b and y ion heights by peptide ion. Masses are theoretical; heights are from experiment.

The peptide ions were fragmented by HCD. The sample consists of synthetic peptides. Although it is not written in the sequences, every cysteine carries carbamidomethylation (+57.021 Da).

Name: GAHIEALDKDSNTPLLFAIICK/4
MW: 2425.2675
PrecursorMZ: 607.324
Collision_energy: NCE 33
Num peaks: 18
129.066 6 b2
147.113 39 y1
266.125 41 b3
307.143 90 y2
379.209 18 b4
420.228 74 y3
508.251 16 b5
533.312 46 y4
579.289 30 b6
604.349 85 y5
626.302 24 b12^2+
676.826 71 b13^2+
692.373 26 b7
725.352 23 b14^2+
751.417 100 y6
781.894 42 b15^2+
838.436 30 b16^2+
864.501 40 y7

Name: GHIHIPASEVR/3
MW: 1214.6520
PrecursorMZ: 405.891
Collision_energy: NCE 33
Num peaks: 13
175.119 34 y1
195.088 39 b2
223.119 12 b4^2+
274.187 47 y2
308.172 75 b3
328.187 8 b6^2+
329.680 56 y6^2+
403.230 8 y3
445.231 85 b4
490.262 67 y4
558.315 17 b5
561.299 87 y5
658.352 100 y6

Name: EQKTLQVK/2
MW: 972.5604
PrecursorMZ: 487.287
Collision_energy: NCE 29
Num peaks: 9
147.113 21 y1
244.166 1 y4^2+
246.181 8 y2
258.108 5 b2
358.737 6 y6^2+
374.240 4 y3
487.251 100 b4
588.372 22 y5
716.466 19 y6

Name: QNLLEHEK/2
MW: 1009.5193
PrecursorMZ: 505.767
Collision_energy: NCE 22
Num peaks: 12
147.113 64 y1
243.109 41 b2
276.155 32 y2
356.193 36 b3
384.716 10 y6^2+
413.214 63 y3
432.714 12 b7^2+
542.257 100 y4
655.341 87 y5
768.425 84 y6
864.421 42 b7
882.468 15 y7

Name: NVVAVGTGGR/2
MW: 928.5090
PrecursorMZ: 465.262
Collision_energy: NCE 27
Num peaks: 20
175.119 1 y1
214.119 55 b2
232.140 1 y2
273.653 1 y6^2+
289.162 3 y3
309.172 1 y7^2+
313.187 25 b3
358.706 1 y8^2+
384.224 14 b4
390.210 4 y4
408.240 1 y9^2+
447.231 37 y5
483.293 2 b5
540.314 1 b6
546.299 29 y6
617.337 72 y7
641.362 1 b7
698.383 1 b8
716.405 100 y8
815.473 1 y9

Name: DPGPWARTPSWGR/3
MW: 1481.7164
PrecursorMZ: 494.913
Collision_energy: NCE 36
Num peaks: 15
175.119 12 y1
213.087 17 b2
232.140 4 y2
270.108 6 b3
301.656 1 y5^2+
418.220 6 y3
430.230 6 y7^2+
465.749 28 y8^2+
505.252 8 y4
558.789 45 y9^2+
602.305 21 y5
607.315 58 y10^2+
635.826 100 y11^2+
684.352 4 y12^2+
703.352 12 y6

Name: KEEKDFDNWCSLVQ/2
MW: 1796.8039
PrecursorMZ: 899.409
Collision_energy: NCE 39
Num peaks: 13
147.076 100 y1
246.145 45 y2
258.145 10 b2
387.187 13 b3
446.706 5 b7^2+
503.727 3 b8^2+
515.282 14 b4
596.767 5 b9^2+
630.309 9 b5
777.378 5 b6
892.405 16 b7
1006.448 15 b8
1192.527 5 b9

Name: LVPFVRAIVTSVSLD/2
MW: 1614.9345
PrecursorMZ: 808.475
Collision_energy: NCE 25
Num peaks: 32
134.045 3 y1
213.160 51 b2
247.129 52 y2
310.213 1 b3
334.161 51 y3
392.247 2 b7^2+
433.229 10 y4
448.789 1 b8^2+
457.281 2 b4
498.324 5 b9^2+
520.261 12 y5
548.847 5 b10^2+
556.349 3 b5
592.364 10 b11^2+
621.309 24 y6
641.898 5 b12^2+
685.414 22 b13^2+
702.398 100 y13^2+
712.450 4 b6
720.377 15 y7
741.956 2 b14^2+
783.488 25 b7
896.572 33 b8
995.640 47 b9
1060.600 4 y10
1096.688 21 b10
1159.668 4 y11
1183.720 13 b11
1282.788 46 b12
1306.737 3 y12
1369.820 22 b13
1403.789 43 y13

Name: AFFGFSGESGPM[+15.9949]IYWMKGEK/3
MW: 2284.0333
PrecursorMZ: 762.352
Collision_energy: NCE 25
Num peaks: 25
147.113 8 y1
219.113 44 b2
333.177 5 y3
366.181 9 b3
423.203 11 b4
461.272 4 y4
570.271 3 b5
592.312 3 y5
649.817 4 y10^2+
657.303 3 b6
678.328 11 y11^2+
721.844 17 y12^2+
778.392 7 y6
786.365 6 y13^2+
814.876 47 y14^2+
858.392 82 y15^2+
931.926 39 y16^2+
941.455 7 y7
960.437 100 y17^2+
1033.971 86 y18^2+
1054.539 2 y8
1107.505 2 y19^2+
1298.627 4 y10
1355.649 3 y11
1442.681 3 y12

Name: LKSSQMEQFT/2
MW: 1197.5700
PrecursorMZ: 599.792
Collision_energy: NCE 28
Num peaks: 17
120.066 67 y1
242.186 56 b2
267.134 84 y2
329.218 10 b3
395.193 12 y3
402.700 8 b7^2+
416.250 6 b4
466.729 19 b8^2+
524.235 6 y4
540.263 11 b9^2+
544.309 10 b5
675.349 24 b6
804.392 45 b7
932.451 100 b8
957.398 14 y8
1079.519 21 b9
1085.493 11 y9

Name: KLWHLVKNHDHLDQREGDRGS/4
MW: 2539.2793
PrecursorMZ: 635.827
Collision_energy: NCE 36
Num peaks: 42
106.050 3 y1
163.071 1 y2
242.186 4 b2
283.166 1 b4^2+
302.146 1 y8^3+
319.172 9 y3
388.686 1 y7^2+
423.869 1 y11^3+
428.266 5 b3
434.199 1 y4
452.715 100 y8^2+
462.212 1 y12^3+
491.221 4 y5
507.898 4 y13^3+
510.229 3 y9^2+
510.311 1 b8^2+
545.912 3 y14^3+
565.325 6 b4
566.771 5 y10^2+
578.841 1 b9^2+
588.610 5 y15^3+
620.263 4 y6
621.633 5 y16^3+
635.300 61 y11^2+
659.328 10 y17^3+
678.409 3 b5
692.814 11 y12^2+
704.883 1 b11^2+
705.014 15 y18^3+
741.379 1 b18^3+
761.343 11 y13^2+
767.041 7 y19^3+
777.477 3 b6
804.735 3 y20^3+
818.365 8 y14^2+
882.412 7 y15^2+
904.423 3 y8
931.946 8 y16^2+
988.488 6 y17^2+
1019.450 1 y9
1057.018 1 y18^2+
1269.593 1 y11

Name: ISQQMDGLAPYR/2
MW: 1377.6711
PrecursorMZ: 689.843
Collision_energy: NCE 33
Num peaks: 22
175.119 17 y1
201.123 10 b2
329.182 6 b3
338.182 4 y2
435.235 98 y3
457.241 11 b4
461.726 1 y8^2+
506.272 73 y4
525.755 2 y9^2+
588.281 3 b5
589.785 1 y10^2+
619.356 12 y5
676.378 100 y6
703.308 1 b6
760.329 2 b7
791.405 90 y7
873.413 1 b8
922.445 92 y8
944.451 1 b9
1050.504 63 y9
1178.562 10 y10
1265.594 19 y11